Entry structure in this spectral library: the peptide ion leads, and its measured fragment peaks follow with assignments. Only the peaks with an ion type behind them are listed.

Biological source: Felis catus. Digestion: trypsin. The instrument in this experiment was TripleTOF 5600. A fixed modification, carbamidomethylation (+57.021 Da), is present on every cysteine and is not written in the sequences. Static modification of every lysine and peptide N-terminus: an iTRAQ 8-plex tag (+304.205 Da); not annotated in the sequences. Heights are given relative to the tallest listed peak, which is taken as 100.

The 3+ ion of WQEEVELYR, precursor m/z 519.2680
pico 101.071 intens. 9 (immonium Q)
pico 102.056 intens. 20 (immonium E)
pico 112.088 intens. 6 (immonium R-NH3)
pico 136.076 intens. 68 (immonium Y)
pico 158.093 intens. 24 (y1-NH3+)
pico 159.092 intens. 100 (immonium W)
pico 175.119 intens. 74 (y1+)
pico 201.123 intens. 24 (EV-CO internal)
pico 215.139 intens. 15 (EL-CO internal)
pico 229.119 intens. 60 (EV internal)
pico 231.098 intens. 11 (EE-CO internal)
pico 240.098 intens. 10 (QE-H2O internal)
pico 241.083 intens. 36 (EE-H2O internal)
pico 243.136 intens. 17 (EL internal)
pico 249.161 intens. 20 (LY-CO internal)
pico 258.109 intens. 8 (QE internal)
pico 259.093 intens. 22 (EE internal)
pico 277.157 intens. 8 (LY internal)
pico 305.211 intens. 27 (whole tag)
pico 321.158 intens. 54 (y2-NH3+)
pico 338.184 intens. 37 (y2+)
pico 342.203 intens. 6 (VEL internal)
pico 358.160 intens. 16 (EEV internal)
pico 434.241 intens. 18 (y3-NH3+)
pico 451.267 intens. 70 (y3+)
pico 463.297 intens. 27 (a1+)
pico 491.289 intens. 68 (b1+)
pico 562.302 intens. 11 (y4-H2O+)
pico 580.310 intens. 87 (y4+)
pico 619.347 intens. 38 (b2+)
pico 679.379 intens. 84 (y5+)
pico 720.397 intens. 6 (a3+)
pico 748.388 intens. 28 (b3+)
pico 790.408 intens. 26 (y6-H2O+)
pico 808.425 intens. 52 (y6+)
pico 877.427 intens. 17 (b4+)
pico 919.443 intens. 7 (y7-H2O+)
pico 937.459 intens. 35 (y7+)
pico 1047.531 intens. 6 (y8-H2O+)
pico 1048.480 intens. 10 (y8-NH3+)
Certainty: high

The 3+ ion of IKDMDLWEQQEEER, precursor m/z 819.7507
pico 159.091 intens. 28 (immonium W)
pico 175.119 intens. 45 (y1+)
pico 304.166 intens. 27 (y2+)
pico 305.211 intens. 36 (whole tag)
pico 390.299 intens. 17 (a1+)
pico 418.288 intens. 52 (b1+)
pico 433.205 intens. 25 (y3+)
pico 562.247 intens. 9 (y4+)
pico 690.318 intens. 19 (y5+)
pico 747.429 intens. 15 (b7-NH3++)
pico 801.344 intens. 24 (y6-NH3+)
pico 947.394 intens. 40 (y7+)
pico 965.618 intens. 51 (b3+)
pico 1133.491 intens. 58 (y8+)
pico 1133.539 intens. 17 (b13-NH3++)
pico 1211.682 intens. 100 (b5+)
pico 1246.574 intens. 54 (y9+)
pico 1324.770 intens. 28 (b6+)
pico 1361.599 intens. 30 (y10+)
pico 1482.860 intens. 12 (a7+)
pico 1492.644 intens. 19 (y11+)
pico 1510.844 intens. 11 (b7+)
Certainty: high

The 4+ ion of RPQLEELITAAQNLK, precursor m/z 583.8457
pico 451.316 intens. 51 (y1+)
pico 456.267 intens. 5 (b5-NH3++)
pico 529.302 intens. 100 (b6++)
pico 564.396 intens. 19 (y2+)
pico 661.416 intens. 8 (y3-NH3+)
pico 678.453 intens. 4 (y3+)
pico 686.407 intens. 4 (b3+)
pico 692.910 intens. 6 (b9++)
pico 799.502 intens. 9 (b4+)
pico 806.497 intens. 4 (y4+)
pico 900.555 intens. 3 (a5+)
pico 928.541 intens. 22 (b5+)
pico 1029.595 intens. 13 (a6+)
pico 1040.567 intens. 5 (b6-NH3+)
pico 1057.581 intens. 46 (b6+)
pico 1142.672 intens. 15 (a7+)
pico 1152.670 intens. 5 (b7-H2O+)
pico 1170.679 intens. 79 (b7+)
pico 1366.803 intens. 20 (b9-H2O+)
Certainty: high

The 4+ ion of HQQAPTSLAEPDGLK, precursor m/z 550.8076
pico 102.055 intens. 11 (immonium E)
pico 110.071 intens. 6 (immonium H)
pico 181.095 intens. 15 (PT-H2O internal)
pico 185.090 intens. 15 (PD-CO internal)
pico 199.107 intens. 7 (PT internal)
pico 201.088 intens. 6 (AE internal)
pico 213.087 intens. 34 (PD internal)
pico 270.108 intens. 33 (PDG internal)
pico 305.209 intens. 18 (whole tag)
pico 328.159 intens. 5 (QQA internal)
pico 414.278 intens. 13 (a1+)
pico 442.269 intens. 70 (b1+)
pico 451.311 intens. 79 (y1+)
pico 542.328 intens. 6 (a2+)
pico 564.397 intens. 14 (y2+)
pico 570.330 intens. 44 (b2+)
pico 621.420 intens. 47 (y3+)
pico 670.397 intens. 8 (a3+)
pico 698.383 intens. 86 (b3+)
pico 736.448 intens. 13 (y4+)
pico 751.420 intens. 5 (b4-H2O+)
pico 752.394 intens. 6 (b4-NH3+)
pico 769.425 intens. 100 (b4+)
pico 833.502 intens. 28 (y5+)
pico 866.473 intens. 8 (b5+)
pico 949.500 intens. 16 (b6-H2O+)
pico 967.532 intens. 7 (b6+)
pico 1026.553 intens. 7 (a7+)
pico 1036.547 intens. 35 (b7-H2O+)
pico 1054.544 intens. 8 (b7+)
pico 1149.627 intens. 9 (b8-H2O+)
Certainty: high

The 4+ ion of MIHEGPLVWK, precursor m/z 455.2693
pico 102.053 intens. 8 (immonium E)
pico 110.072 intens. 100 (immonium H)
pico 159.092 intens. 71 (immonium W)
pico 324.130 intens. 6 (HEG internal)
pico 408.218 intens. 8 (b4++)
pico 408.263 intens. 12 (a1+)
pico 436.253 intens. 60 (b1+)
pico 436.728 intens. 13 (b5++)
pico 451.323 intens. 22 (y1+)
pico 521.342 intens. 20 (a2+)
pico 549.337 intens. 73 (b2+)
pico 637.387 intens. 16 (y2+)
pico 658.395 intens. 5 (a3+)
pico 686.399 intens. 20 (b3+)
pico 815.429 intens. 15 (b4+)
pico 969.519 intens. 13 (b6+)
Certainty: high